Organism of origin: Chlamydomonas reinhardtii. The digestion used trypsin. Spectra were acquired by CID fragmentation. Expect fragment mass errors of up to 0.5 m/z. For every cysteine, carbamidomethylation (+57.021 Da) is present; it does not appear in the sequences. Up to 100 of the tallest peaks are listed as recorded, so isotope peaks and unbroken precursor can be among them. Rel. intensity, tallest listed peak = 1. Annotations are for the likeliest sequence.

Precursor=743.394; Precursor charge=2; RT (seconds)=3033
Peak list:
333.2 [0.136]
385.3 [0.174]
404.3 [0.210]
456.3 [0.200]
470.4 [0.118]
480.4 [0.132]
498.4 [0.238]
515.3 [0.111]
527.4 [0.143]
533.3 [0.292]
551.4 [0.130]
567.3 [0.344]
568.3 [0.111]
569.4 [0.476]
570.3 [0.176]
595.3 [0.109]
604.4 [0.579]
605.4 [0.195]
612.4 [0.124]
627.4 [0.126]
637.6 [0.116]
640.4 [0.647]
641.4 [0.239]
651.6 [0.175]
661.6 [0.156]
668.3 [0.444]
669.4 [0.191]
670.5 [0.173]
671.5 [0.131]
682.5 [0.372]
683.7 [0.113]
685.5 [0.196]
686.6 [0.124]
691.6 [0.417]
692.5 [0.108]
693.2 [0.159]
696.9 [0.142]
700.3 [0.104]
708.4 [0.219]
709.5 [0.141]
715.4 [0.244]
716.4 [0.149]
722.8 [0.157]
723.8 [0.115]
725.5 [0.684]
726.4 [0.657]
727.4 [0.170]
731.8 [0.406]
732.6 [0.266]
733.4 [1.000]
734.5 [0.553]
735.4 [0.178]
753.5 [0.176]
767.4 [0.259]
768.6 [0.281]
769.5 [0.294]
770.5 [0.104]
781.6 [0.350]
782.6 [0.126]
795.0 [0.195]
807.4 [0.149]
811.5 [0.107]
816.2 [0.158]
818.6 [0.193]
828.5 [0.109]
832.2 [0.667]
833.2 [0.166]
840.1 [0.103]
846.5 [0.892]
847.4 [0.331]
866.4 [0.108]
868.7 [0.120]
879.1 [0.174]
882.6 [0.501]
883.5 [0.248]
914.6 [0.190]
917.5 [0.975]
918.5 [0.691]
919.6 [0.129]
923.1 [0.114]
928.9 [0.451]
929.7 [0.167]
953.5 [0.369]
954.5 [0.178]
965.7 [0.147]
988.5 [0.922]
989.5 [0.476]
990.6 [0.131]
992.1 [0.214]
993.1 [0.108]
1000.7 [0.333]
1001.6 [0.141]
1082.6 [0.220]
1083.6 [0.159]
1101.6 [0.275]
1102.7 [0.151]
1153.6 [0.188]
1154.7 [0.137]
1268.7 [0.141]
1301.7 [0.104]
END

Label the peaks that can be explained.
* 333.2 = y(3) +DAK
* 404.3 = y(4) +A
* 533.3 = y(5) +E
* 604.4 = y(6) +A
* 733.4 = y(7) +E
* 846.5 = y(8) +L
* 917.5 = y(9) +A
* 988.5 = y(10) +A
* 1101.6 = y(11) +L
* 1301.7 = y(13) +AE
* 651.6 = y(13)++
* 385.3 = b(4)
* 498.4 = b(5) +L
* 569.4 = b(6) +A
* 640.4 = b(7) +A
* 753.5 = b(8) +L
* 882.6 = b(9) +E
* 953.5 = b(10) +A
* 1082.6 = b(11) +E
* 1153.6 = b(12) +A
* 1268.7 = b(13) +D
* 515.3 = y(5)-H2O
* 715.4 = y(7)-H2O
* 828.5 = y(8)-H2O
* 480.4 = b(5)-H2O
* 470.4 = a(5)
* 551.4 = b(6)-H2O or y(11)++
* 570.3 = b(6) isotope
* 605.4 = y(6) isotope
* 641.4 = b(7) isotope
* 847.4 = y(8) isotope
* 883.5 = b(9) isotope
* 918.5 = y(9) isotope
* 954.5 = b(10) isotope
* 989.5 = y(10) isotope
* 1102.7 = y(11) isotope
* 1154.7 = b(12) isotope

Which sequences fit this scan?
LAAELAALEAEADAK (confident, 99%)

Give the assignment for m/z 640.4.
The ion at m/z 640.4 is b(7), corresponding to the first 7 residues (LAAELAA), charge 1+.

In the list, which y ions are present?
y3, y4, y5, y6, y7, y8, y9, y10, y11 and y13.

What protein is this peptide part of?
Axonemal inner arm dynein I1/f subunit (FAP120, A8I2N3), residues 188 to 202.

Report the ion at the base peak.
mz=733.4; ion=y(7); description=the last 7 residues (EAEADAK), charge 1+